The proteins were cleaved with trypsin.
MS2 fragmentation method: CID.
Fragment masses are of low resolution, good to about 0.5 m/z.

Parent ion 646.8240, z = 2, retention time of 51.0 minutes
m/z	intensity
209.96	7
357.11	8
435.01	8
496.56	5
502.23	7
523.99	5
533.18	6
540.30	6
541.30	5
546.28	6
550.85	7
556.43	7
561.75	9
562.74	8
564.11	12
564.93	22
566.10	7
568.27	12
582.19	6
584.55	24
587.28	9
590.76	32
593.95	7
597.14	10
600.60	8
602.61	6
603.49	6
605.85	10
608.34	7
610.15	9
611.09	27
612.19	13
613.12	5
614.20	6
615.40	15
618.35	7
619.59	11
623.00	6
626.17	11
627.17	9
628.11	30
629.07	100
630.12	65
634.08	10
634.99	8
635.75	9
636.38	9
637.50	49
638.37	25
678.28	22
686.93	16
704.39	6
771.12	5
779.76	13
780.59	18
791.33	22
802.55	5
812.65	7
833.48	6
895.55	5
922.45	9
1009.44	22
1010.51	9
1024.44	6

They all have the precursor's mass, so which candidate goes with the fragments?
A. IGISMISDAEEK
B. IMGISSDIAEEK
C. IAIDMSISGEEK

IGISMISDAEEK, candidate A. Ion matches (b and y): 8 for A, 5 for B and 1 for C.

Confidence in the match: 99%
Annotation:
b5 502.23
y10++ 561.75
y11++ 590.76
b6 615.40
p-H2O++ 637.50
y6 678.28
y7 791.33
y8 922.45
y9 1009.44
y9 M+1 1010.51